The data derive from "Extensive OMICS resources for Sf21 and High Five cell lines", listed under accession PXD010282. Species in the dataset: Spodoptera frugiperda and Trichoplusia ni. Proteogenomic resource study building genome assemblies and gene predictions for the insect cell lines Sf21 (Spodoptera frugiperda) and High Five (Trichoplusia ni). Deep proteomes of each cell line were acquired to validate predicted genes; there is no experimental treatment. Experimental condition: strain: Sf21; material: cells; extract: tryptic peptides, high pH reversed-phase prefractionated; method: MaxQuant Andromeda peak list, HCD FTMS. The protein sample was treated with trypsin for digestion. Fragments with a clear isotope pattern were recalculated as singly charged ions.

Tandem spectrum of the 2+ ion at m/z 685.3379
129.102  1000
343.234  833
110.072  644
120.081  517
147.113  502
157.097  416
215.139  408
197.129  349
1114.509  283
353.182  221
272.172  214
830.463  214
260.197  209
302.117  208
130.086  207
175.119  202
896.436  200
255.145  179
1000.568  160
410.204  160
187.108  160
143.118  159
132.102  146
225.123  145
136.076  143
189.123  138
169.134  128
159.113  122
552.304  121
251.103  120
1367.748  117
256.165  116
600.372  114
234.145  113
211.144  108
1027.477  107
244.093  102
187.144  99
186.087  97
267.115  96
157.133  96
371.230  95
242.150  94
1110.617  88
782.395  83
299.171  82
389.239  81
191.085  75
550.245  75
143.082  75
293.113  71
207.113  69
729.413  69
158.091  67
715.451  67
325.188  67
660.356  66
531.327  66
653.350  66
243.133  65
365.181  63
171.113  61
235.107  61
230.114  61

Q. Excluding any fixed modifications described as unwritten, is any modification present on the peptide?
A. No reportable modification.

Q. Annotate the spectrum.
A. y1 +K at 147.113 | y2 +L at 260.197 | y3 +E at 389.239 | y4 +Y at 552.304 | y5 +T at 653.350 | y6 +E at 782.395 | y7 +N at 896.436 | y8 +M at 1027.477 | y9 +S at 1114.509 | b2 +GV at 157.097 | b3 +V at 256.165 | y1-NH3 at 130.086 | y3-H2O at 371.230 | b4-H2O at 325.188 | a2 at 129.102 | Y immonium at 136.076

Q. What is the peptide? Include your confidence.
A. GVVSMNETYELK
Certainty: 0.99